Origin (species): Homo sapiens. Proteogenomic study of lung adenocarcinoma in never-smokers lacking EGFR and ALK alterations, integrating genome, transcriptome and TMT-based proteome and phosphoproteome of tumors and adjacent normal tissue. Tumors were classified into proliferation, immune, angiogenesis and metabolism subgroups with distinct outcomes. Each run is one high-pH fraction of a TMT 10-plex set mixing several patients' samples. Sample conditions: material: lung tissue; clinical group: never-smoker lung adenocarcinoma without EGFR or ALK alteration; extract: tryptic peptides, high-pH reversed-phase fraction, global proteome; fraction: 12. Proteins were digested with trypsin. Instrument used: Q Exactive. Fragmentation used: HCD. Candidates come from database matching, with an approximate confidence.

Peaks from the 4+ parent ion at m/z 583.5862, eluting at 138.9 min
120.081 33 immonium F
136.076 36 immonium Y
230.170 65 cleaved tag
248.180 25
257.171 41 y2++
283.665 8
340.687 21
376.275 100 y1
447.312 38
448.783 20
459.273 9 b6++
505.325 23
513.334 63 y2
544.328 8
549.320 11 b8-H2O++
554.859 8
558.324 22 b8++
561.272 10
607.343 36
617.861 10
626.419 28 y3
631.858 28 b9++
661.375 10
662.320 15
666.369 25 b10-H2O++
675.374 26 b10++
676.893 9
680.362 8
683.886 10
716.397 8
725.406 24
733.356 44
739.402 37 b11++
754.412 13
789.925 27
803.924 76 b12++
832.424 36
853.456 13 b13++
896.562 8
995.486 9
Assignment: [TMT6plex]-YTRPGLPTFSQEVLHK[TMT6plex] (confidence 0.99)
PTMs: a TMT 6/10/11-plex tag on the N-terminus and a TMT 6/10/11-plex tag on K16
Molecular formula: C102[13C]8H173N25[15N]2O28
Matched intensity: 59%
Bond coverage: 9 of 15
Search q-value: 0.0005
From protein: Zinc finger protein 512 (ZNF512, Q96ME7)
Residues: 380-395
Precursor neutral mass: 2330.316 Da
Residues whose order the peaks leave open: Y1-L6, P7-T8